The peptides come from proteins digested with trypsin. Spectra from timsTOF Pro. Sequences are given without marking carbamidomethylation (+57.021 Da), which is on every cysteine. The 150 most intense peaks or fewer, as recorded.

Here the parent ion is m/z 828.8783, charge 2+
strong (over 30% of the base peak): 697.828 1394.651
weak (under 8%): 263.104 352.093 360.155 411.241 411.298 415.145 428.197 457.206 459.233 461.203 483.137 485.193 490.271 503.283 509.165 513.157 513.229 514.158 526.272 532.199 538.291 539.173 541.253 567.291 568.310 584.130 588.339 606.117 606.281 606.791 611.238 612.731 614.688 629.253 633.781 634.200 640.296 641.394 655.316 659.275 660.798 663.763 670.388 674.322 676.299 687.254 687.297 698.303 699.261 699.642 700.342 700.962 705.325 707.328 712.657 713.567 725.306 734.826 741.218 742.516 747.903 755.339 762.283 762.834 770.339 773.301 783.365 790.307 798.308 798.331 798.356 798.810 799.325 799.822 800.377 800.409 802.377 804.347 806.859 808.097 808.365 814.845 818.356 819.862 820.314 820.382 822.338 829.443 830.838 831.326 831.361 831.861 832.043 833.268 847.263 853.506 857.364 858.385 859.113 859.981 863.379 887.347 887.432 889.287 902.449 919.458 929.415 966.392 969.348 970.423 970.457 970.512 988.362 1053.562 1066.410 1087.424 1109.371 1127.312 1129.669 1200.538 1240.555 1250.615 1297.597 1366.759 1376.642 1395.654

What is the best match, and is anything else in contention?
FDPPTELSDEDHVR (0.99)

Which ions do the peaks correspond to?
263.104	b2
360.155	b3
411.241	y3
457.206	b4
526.272	y4
541.253	y9-18(2+)
640.296	y11-18(2+)
655.316	y5
687.297	b6
697.828	y12(2+)
755.339	y13(2+)
770.339	y6
800.377	b7
819.862	p-18(2+)
857.364	y7
970.457	y8
1200.538	y10
1297.597	y11
1376.642	y12-18
1394.651	y12
1395.654	y12 isotope

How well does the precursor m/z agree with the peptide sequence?
The error is -0.4 ppm relative to the theoretical m/z of 828.8786.

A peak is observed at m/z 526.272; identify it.
At m/z 526.272 the ion is y4, which denotes the last 4 residues (DHVR), charge 1+.